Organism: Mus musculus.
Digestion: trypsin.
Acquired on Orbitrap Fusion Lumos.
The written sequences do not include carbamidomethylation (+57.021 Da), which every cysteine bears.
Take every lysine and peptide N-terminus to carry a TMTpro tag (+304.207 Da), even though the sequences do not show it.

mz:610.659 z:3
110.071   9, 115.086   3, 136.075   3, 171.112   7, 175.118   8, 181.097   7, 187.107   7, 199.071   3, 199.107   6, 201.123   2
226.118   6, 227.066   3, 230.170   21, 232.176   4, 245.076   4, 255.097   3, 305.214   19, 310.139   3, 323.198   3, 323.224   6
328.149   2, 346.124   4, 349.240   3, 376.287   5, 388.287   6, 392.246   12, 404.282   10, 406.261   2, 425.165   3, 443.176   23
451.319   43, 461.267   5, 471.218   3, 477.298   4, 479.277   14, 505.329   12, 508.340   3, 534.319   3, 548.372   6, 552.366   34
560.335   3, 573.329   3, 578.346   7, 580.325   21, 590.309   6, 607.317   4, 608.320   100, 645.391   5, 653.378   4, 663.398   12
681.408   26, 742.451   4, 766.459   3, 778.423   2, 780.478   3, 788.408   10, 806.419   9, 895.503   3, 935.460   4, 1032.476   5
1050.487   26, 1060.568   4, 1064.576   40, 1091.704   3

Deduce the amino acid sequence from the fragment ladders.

Precursor (3+) at m/z 610.659: neutral mass 1828.955 Da.

y series, C-terminal residue first, counted from water plus a proton (19.018):
y1 451.319: +432.301 = K(+304.21)
y2 552.366: +101.047 = T
y3 681.408: +129.042 = E
y4 780.478: +99.070 = V
y5 895.503: +115.025 = D
From the final y ion to the full peptide (MH+): 934.46 = an unassigned stretch

In the b series, reading runs from the N-terminus and begins at a proton (1.007):
b1 392.246: +391.239 = S with the terminal +304.21
b2 479.277: +87.031 = S
b3 608.320: +129.043 = E
b5 806.419: +198.099 = a mass that would fit P + T
b6 935.460: +129.041 = E
b7 1050.487: +115.027 = D

Together the steps give SSE[gap 198.099]EDVETK, with each open stretch written as its mass.

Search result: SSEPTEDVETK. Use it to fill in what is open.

PT weighs 198.100, for the gap of 198.099.
Its calculated mass is 1828.955 Da, and the precursor gives 1828.955.

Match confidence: 99%
Matched peaks: PT-CO internal at 171.11, PT-H2O internal at 181.10, PT internal at 199.11, ED-H2O internal at 227.07, ED internal at 245.08, tag ion at 305.21, EPT-H2O internal at 310.14, EPT internal at 328.15, TED internal at 346.12, b1 at 392.25, PTED internal at 443.18, y1 at 451.32, b2-H2O at 461.27, b2 at 479.28, y2 at 552.37, a3 at 580.33, b3-H2O at 590.31, b3 at 608.32, y3-H2O at 663.40, y3 at 681.41, a5 at 778.42, y4 at 780.48, b5-H2O at 788.41, b5 at 806.42, y5 at 895.50, b6 at 935.46, b7-H2O at 1032.48, b7 at 1050.49